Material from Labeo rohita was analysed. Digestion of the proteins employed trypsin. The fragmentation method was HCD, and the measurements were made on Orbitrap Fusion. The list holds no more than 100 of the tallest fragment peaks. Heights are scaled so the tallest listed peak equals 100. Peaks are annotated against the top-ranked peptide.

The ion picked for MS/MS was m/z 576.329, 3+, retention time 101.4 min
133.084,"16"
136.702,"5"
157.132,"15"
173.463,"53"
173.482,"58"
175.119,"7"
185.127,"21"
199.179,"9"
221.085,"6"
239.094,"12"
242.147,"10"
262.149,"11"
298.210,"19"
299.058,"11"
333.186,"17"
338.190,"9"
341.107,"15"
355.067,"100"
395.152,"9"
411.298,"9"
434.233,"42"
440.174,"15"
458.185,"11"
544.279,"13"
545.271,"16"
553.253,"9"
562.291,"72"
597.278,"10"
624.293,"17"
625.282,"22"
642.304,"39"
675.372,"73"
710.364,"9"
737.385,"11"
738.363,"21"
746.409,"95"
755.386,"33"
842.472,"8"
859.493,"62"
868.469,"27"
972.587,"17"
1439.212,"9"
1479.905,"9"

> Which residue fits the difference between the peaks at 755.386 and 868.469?
gap=113.083; residue=leucine or isoleucine (L/I); residue mass=113.084

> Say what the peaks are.
y1 +R (175.119), y2 +S (262.149), y3 +A (333.186), y4 +T (434.233), y5 +Q (562.291), y6 +L (675.372), y6^2 (338.190), y7 +A (746.409), y8 +L (859.493), b4 (458.185), b6 +LA (642.304), b7 +I (755.386), b8 +I (868.469), y5-H2O (544.279), y8-NH3 (842.472), b3-H2O (341.107), b4-H2O (440.174), b5-H2O (553.253), b6-H2O (624.293), b6-NH3 (625.282), b7-NH3 (738.363), internal LA-CO (157.132), internal LA (185.127), internal LQ (242.147), internal LAI (298.210)

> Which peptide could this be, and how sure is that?
EDNVLAIILALQTASR
ID confidence: almost certain, 99%

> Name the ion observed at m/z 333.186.
The identity of the m/z 333.186 peak is y3: the last 3 residues (ASR), charge 1+.

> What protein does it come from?
Dolichyl-diphosphooligosaccharide--protein glycosyltransferase subunit 2 (H4Q32_023586, A0ABQ8M8V6), residues 136 to 151.

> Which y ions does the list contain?
y1, y2, y3, y4, y5, y6, y7 and y8.